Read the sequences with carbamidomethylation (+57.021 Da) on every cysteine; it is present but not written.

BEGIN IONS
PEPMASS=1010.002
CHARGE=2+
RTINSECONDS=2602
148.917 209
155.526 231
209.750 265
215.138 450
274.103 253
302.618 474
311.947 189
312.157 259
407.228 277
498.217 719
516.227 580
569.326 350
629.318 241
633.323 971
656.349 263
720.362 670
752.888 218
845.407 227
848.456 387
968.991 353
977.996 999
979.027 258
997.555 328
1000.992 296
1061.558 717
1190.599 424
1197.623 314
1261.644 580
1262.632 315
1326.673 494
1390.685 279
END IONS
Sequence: ELSADLEAEGGVKSPEM(ox)LK
Chance of being right: 0.99
Modified residues: oxidation on M17; Molecular formula: C85H143N21O33S; Theoretical neutral mass: 2017.9878 Da; Intensity explained: 69%; Backbone bonds with an ion: 10 of 18; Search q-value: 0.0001; Taxon: Aspergillus brasiliensis; Precursor neutral mass: 2017.989 Da; Residues the ladder does not order: E1-S3, A4-D5, G10-V12, P15-E16, M17-K19
Fragment assignments: 407.228 y3+ | 633.323 y5+ | 720.362 y6+ | 848.456 y7+ | 1061.558 y10+ | 1190.599 y11+ | 1261.644 y12+ | 1390.685 y13+ | 845.407 y16++ | 516.227 b5+ | 629.318 b6+ | 569.326 y5-CH4SO+ | 312.157 b3-H2O+ | 498.217 b5-H2O+ | 215.138 a2+ | 977.996 p-CH4SO++ | 1000.992 p-H2O++ | 274.103 internal SAD

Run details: Origin (species): Aspergillus brasiliensis CBS 101740. Sample details: strain: CBS 101740; material: conidia; treatment: untreated control; dose: 0 J/cm2. The digestion used trypsin. For these measurements the instrument was Q Exactive HF.